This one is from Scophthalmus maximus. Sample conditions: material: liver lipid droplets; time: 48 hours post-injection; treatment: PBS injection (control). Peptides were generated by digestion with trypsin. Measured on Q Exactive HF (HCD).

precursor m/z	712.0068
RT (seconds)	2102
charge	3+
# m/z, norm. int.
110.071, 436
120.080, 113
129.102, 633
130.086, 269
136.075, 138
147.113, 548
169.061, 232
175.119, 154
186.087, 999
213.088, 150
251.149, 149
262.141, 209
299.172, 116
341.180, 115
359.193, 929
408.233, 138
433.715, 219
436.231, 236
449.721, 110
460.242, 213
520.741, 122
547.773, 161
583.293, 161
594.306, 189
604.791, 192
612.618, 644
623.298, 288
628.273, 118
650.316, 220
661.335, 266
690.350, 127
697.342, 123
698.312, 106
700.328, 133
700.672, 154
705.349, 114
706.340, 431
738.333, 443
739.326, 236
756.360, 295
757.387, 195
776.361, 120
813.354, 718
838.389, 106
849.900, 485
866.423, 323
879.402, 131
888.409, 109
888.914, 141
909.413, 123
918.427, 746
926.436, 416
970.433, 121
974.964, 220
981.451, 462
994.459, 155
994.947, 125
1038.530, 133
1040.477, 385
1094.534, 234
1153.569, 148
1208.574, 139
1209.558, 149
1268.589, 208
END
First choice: GQIHFDDINLDKDYTPDK - high, 99%
Modifications: none | Molecular formula: C94H140N24O33 | Precursor mass error: -1.4 ppm | Matched intensity: 86% | Measured neutral mass: 2132.999 Da
Peak identities: 110.07 immonium H; 120.08 immonium F; 129.10 y1-H2O; 130.09 y1-NH3; 136.08 immonium Y; 147.11 y1; 169.06 b2-NH3; 186.09 b2; 213.09 int. PD; 251.15 int. IH; 262.14 y2; 299.17 b3; 341.18 y3-H2O; 359.19 y3; 408.23 a4; 433.72 y7(2+); 436.23 b4; 460.24 y4; 520.74 b9(2+); 547.77 y9(2+); 583.29 b5; 604.79 y10(2+); 612.62 y15(3+); 623.30 y5; 650.32 y16(3+); 661.34 y11(2+); 706.34 p-NH3(3+); 738.33 y6; 756.36 b13(2+); 776.36 y13(2+); 813.35 b7; 849.90 y14(2+); 866.42 y7; 879.40 b15-H2O(2+); 888.41 b15(2+); 888.91 b15(2+)+i; 909.41 b8-NH3; 918.43 y15(2+); 926.44 b8; 974.96 y16(2+); 981.45 y8; 994.46 b17(2+); 1040.48 b9; 1094.53 y9; 1153.57 b10; 1208.57 y10; 1268.59 b11